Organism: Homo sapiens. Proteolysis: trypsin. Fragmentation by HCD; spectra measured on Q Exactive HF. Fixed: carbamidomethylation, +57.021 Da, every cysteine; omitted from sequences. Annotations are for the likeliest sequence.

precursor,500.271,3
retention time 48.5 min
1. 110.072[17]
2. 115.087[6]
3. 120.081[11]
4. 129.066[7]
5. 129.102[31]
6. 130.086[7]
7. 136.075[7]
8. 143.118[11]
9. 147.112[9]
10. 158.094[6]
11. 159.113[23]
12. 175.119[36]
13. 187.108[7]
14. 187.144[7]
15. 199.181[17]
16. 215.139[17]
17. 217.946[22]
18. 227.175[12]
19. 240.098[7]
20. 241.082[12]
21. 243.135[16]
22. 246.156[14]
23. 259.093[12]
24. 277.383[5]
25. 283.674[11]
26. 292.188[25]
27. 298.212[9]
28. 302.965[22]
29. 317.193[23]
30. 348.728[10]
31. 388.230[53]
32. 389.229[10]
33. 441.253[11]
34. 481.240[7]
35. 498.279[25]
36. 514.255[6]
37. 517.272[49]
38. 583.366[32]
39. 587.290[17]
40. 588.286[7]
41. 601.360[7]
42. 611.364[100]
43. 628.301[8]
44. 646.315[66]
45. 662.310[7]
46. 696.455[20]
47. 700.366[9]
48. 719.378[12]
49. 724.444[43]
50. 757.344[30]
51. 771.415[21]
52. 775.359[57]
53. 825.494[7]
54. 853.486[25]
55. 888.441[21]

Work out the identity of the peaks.
158.094 y1-NH3
175.119 y1
199.181 internal LL-CO
215.139 internal LE-CO
227.175 internal LL
241.082 internal EE-H2O
243.135 internal LE
246.156 y2
259.093 internal EE
317.193 y3
388.230 y4
441.253 b4
498.279 b5
517.272 y5
583.366 a6
611.364 b6
628.301 y6-H2O
646.315 y6
696.455 a7
724.444 b7
757.344 y7-H2O
775.359 y7
825.494 a8
853.486 b8
888.441 y8

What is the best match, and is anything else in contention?
GRVQGLLEEEAAAR (prob. 99%)

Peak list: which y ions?
y1, y2, y3, y4, y5, y6, y7 and y8.

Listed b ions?
b4, b5, b6, b7 and b8.

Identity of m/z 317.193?
Ion: y3. m/z: 317.193. Corresponds to the last 3 residues (AAR), charge 1+.

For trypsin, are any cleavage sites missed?
1, after R2.